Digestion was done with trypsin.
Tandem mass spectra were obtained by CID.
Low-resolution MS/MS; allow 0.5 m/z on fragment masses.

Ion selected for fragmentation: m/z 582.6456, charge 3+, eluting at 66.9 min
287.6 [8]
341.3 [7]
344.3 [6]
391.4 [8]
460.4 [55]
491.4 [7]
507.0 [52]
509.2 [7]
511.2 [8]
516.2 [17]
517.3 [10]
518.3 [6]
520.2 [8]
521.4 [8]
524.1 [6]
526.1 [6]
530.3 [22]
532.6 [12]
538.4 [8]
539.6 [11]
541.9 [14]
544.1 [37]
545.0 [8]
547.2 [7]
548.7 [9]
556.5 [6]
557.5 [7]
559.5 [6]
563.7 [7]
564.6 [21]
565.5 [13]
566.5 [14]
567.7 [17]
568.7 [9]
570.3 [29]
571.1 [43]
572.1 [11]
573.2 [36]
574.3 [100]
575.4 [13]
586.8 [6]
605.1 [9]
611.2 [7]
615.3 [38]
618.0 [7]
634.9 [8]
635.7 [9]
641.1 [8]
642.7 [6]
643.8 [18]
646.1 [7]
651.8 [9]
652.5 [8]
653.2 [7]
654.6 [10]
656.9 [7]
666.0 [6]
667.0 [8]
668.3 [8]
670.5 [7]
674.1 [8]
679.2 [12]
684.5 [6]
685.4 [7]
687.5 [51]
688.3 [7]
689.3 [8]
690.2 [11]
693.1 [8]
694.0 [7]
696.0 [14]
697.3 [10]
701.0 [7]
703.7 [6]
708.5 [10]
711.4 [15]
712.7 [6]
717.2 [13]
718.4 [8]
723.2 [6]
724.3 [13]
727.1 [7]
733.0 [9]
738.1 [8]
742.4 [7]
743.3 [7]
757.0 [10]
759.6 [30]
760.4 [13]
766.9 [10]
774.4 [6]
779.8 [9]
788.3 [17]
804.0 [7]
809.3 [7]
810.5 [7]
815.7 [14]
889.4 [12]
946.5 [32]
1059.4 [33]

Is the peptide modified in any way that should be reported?
None.

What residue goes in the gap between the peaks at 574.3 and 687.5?
The residue mass of leucine or isoleucine (L/I) is 113.1, which matches the gap of 113.2.

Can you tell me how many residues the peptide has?
Peptide length = 16 residues.

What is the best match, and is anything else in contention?
#1 AVTNNELFGIINPSTR	99%

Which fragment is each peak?
460.4 y4, 574.3 y5, 687.5 y6, 559.5 y10^2+, 738.1 y13^2+, 788.3 y14^2+, 742.4 b7, 889.4 b8, 946.5 b9, 1059.4 b10, 530.3 b10^2+, 575.4 y5 isotope, 688.3 y6 isotope

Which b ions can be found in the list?
b7, b8, b9 and b10.

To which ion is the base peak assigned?
mz=574.3; ion=y5; description=the last 5 residues (NPSTR), charge 1+

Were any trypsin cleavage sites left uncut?
Missed cleavages: none.

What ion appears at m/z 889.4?
m/z 889.4 is b8: the first 8 residues (AVTNNELF), charge 1+.